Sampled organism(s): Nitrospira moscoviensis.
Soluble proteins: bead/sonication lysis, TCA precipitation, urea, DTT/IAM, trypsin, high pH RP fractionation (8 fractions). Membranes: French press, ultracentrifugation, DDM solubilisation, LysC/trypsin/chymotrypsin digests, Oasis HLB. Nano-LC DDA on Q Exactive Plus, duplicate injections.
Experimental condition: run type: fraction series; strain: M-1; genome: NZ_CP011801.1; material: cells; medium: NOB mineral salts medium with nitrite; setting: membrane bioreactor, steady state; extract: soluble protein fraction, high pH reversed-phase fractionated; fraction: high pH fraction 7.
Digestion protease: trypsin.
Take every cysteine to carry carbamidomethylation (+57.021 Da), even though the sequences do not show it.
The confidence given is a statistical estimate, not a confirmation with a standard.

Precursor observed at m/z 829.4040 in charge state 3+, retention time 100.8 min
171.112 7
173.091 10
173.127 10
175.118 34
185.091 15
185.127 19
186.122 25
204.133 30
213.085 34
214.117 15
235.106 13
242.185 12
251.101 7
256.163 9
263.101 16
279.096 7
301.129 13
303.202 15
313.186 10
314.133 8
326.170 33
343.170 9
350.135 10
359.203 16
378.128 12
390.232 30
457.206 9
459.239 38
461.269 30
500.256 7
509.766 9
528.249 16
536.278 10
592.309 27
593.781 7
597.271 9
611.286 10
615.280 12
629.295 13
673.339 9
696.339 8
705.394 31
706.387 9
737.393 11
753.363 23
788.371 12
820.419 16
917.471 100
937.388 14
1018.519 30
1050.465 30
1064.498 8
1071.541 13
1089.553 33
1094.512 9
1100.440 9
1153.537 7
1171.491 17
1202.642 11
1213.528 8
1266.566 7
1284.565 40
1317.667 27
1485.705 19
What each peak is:
* 173.091 = int(AT)
* 185.091 = int(PD-CO)
* 185.127 = int(AI)
* 186.122 = y2-H2O
* 204.133 = y2
* 213.085 = int(PD)
* 235.106 = int(YA)
* 242.185 = b2
* 251.101 = int(DY-CO)
* 256.163 = int(AIA)
* 263.101 = int(DF)
* 279.096 = int(DY)
* 301.129 = int(GGW)
* 303.202 = y3
* 314.133 = int(TPD)
* 326.170 = int(PDL)
* 350.135 = int(DYA)
* 378.128 = int(DFD)
* 390.232 = y4
* 457.206 = int(PDLM)
* 459.239 = y9 2+
* 461.269 = y5
* 509.766 = y10 2+
* 528.249 = int(PDLMA)
* 536.278 = y11-H2O 2+
* 592.309 = y6
* 615.280 = int(PDLMAS)
* 673.339 = b6
* 705.394 = y7
* 788.371 = b7
* 820.419 = y8
* 917.471 = y9
* 1018.519 = y10
* 1050.465 = b9
* 1071.541 = y11-H2O
* 1089.553 = y11
* 1094.512 = y20 2+
* 1202.642 = y12
* 1213.528 = b10
* 1266.566 = b11-H2O
* 1284.565 = b11
Call: IKGGWMDFDYAIATPDLMASVGK (99%)
PTMs: none
Formula: C113H172N26O33S2
Calculated monoisotopic mass: 2485.2022 Da
Precursor mass error: -4.8 ppm
Intensity explained: 73%
Protein match: Large ribosomal subunit protein uL1 (rplA, A0A0K2G9K8)
Position in protein: 100-122
Organism: Nitrospira moscoviensis
Observed mass: 2485.190 Da
Order not shown by the fragments: I1-K2, G4-M6, F8-D9, G22-K23